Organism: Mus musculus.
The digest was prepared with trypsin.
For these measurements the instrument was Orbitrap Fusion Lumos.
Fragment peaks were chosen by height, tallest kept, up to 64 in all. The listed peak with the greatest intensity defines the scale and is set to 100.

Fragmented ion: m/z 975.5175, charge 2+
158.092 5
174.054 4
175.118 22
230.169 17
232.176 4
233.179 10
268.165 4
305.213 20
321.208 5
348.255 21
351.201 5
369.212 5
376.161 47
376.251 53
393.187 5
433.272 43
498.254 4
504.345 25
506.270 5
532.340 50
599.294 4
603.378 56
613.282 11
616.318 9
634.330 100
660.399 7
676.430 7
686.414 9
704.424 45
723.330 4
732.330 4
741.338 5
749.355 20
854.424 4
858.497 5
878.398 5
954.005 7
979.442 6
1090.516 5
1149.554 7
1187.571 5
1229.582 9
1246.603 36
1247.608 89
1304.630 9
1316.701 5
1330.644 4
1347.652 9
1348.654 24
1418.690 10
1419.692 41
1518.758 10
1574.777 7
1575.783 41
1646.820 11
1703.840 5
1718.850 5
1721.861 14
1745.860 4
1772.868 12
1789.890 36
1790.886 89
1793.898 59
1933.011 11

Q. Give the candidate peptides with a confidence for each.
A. (+304.21)-AGVATPGLTEDQLW(+31.99)R (confidence 0.90)

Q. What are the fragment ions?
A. y4 at 634.330 | b4 at 603.378 | b1 at 376.251 | b3 at 532.340 | y2-NH3 at 376.161 | b5 at 704.424 | b2 at 433.272 | y10 at 1246.603 | a3 at 504.345 | y1 at 175.118 | a1 at 348.255 | tag ion at 305.213 | y5 at 749.355 | internal PGLTED at 613.282 | y12 at 1418.690 | y11 at 1347.652 | b5-H2O at 686.414 | y10-NH3 at 1229.582 | y4-H2O at 616.318 | a5 at 676.430 | y14 at 1574.777 | y9 at 1149.554 | y7 at 979.442 | internal VATP at 369.212 | y3 at 506.270 | y2 at 393.187 | b7 at 858.497 | y6 at 878.398 | y1-NH3 at 158.092 | b11 at 1316.701 | y5-NH3 at 732.330 | internal PGL at 268.165 | internal PGLTE at 498.254

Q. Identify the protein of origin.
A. Sideroflexin-3 (Sfxn3, Q91V61), residues 55 to 69.

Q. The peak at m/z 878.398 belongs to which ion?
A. Peak at m/z 878.398, assigned y6: the last 6 residues (EDQLWR), charge 1+.

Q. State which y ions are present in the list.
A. y1, y2, y3, y4, y5, y6, y7, y9, y10, y11, y12 and y14.

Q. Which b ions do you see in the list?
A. b1, b2, b3, b4, b5, b7 and b11.